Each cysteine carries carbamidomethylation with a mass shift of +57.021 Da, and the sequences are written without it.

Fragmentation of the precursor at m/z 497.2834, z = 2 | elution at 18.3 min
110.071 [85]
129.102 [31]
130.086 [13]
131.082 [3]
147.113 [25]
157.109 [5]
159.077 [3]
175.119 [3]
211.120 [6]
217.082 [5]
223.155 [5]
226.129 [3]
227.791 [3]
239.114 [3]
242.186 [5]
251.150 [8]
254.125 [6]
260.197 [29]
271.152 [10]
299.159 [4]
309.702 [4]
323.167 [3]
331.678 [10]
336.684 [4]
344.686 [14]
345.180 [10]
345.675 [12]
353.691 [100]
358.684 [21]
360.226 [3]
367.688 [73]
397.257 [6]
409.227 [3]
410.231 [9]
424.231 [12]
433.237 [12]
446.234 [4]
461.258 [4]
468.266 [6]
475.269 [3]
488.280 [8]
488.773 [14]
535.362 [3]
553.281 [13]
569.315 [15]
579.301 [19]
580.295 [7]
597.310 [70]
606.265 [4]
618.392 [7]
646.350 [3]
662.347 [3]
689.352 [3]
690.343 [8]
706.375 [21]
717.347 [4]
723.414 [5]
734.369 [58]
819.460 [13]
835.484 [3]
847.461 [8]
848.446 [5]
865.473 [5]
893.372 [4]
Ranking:
1. RNPQTHLK - 98%
Formula: C42H72N16O12
Calculated monoisotopic mass: 992.5516 Da
Intensity explained: 67%
Cleavages seen: 4 of 7
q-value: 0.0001
Measured neutral mass: 992.552 Da
Order not fixed by the main ion series: R1-N2, P3-T5
Annotated peaks:
110.071,imm(H)
129.102,y1-H2O
130.086,y1-NH3
147.113,y1
211.120,int. TH-CO
223.155,int. HL-CO
239.114,int. TH
242.186,y2-H2O
251.150,int. HL
254.125,b2-NH3
260.197,y2
271.152,b2
299.159,b5^2
358.684,b6-H2O^2
367.688,b6^2
397.257,y3
410.231,y7-H2O^2
424.231,b7^2
488.280,precursor-H2O^2
488.773,precursor-NH3^2
569.315,a5
579.301,b5-H2O
597.310,b5
706.375,a6
717.347,b6-NH3
723.414,y6
734.369,b6
819.460,a7
847.461,b7

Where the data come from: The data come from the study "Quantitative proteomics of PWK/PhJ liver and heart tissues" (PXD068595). The sample material stems from Mus musculus. Recorded for this sample: strain: PWK/PhJ; material: heart. The protease used was trypsin. Which instrument and fragmentation? Orbitrap Exploris 480 and HCD.